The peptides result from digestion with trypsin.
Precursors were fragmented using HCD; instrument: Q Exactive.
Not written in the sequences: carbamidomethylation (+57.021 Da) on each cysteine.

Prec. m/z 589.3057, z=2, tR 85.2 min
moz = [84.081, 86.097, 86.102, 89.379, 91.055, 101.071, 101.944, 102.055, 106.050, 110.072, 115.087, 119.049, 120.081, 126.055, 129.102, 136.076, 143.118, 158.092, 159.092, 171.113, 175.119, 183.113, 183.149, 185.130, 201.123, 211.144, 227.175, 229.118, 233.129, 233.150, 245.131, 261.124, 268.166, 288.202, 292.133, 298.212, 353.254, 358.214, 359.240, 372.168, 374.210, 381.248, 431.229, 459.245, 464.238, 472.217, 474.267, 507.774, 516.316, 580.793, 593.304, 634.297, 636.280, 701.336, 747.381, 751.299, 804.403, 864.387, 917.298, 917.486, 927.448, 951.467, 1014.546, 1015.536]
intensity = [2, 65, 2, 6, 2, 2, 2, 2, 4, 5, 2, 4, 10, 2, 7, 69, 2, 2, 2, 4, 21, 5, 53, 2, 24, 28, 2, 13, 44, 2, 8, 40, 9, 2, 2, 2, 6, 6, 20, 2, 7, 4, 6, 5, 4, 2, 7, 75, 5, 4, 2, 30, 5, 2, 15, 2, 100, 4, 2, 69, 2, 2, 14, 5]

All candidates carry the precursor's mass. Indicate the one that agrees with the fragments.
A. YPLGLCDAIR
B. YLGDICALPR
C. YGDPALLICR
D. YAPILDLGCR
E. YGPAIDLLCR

The answer is A. A count of matched b and y ions gives 14 for A, 3 for B, 3 for C, 3 for D and 3 for E.

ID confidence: 0.99
Peaks accounted for: imm(L/I) (86.097); imm(Y) (136.076); internal LG-CO (143.118); y1-NH3 (158.092); internal LG (171.113); y1 (175.119); internal PL-CO (183.149); internal AI (185.130); internal PL (211.144); a2 (233.129); b2 (261.124); internal PLG (268.166); y2 (288.202); y3 (359.240); b3 (374.210); internal PLGL (381.248); b4 (431.229); y8^2 (459.245); y4 (474.267); y9^2 (507.774); precursor-NH3^2 (580.793); y5 (634.297); y6 (747.381); y7 (804.403); y8 (917.486); y9 (1014.546)